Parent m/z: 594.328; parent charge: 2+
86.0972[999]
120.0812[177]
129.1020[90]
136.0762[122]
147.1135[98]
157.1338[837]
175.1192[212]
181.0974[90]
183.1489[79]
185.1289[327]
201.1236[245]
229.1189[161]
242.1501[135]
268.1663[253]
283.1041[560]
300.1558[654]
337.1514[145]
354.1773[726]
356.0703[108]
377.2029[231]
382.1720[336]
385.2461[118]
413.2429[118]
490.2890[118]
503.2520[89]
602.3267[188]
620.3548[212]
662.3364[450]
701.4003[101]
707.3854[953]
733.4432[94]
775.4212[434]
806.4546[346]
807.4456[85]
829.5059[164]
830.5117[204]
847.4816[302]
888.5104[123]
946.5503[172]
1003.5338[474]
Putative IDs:
- AIDILGDITEK: near certain
Molecular formula: C52H90N12O19
Intensity explained: 48%
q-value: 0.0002
Source protein: Malate dehydrogenase (SMACR_07106, A0A8S8ZPP0)
Stretches of unproven order: A1-I2, G6-D7, T9-E10
Ion assignments:
ion	m/z
L/I immonium	86.0972
a2	157.1338
b3	300.1558
y9	1003.5338
y6	662.3364
y7	775.4212
b2	185.1289
int. ID-CO	201.1236
y3	377.2029
int. ID	229.1189
y8	888.5104
a4	385.2461
b4	413.2429
y4	490.2890
y1	147.1135
y1-H2O	129.1020

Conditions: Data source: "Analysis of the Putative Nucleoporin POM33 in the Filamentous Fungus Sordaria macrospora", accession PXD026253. Species: Sordaria macrospora. Sample details: material: mycelium; medium: biomalt maize medium (BMM), liquid; time: 3 days growth; extract: anti-TagRFP-T pulldown, in-gel tryptic digest. Digestion was done with trypsin. Measured on Q Exactive HF. These are deconvoluted peaks, so an ion of higher charge, the precursor included, can appear at its 1+ m/z.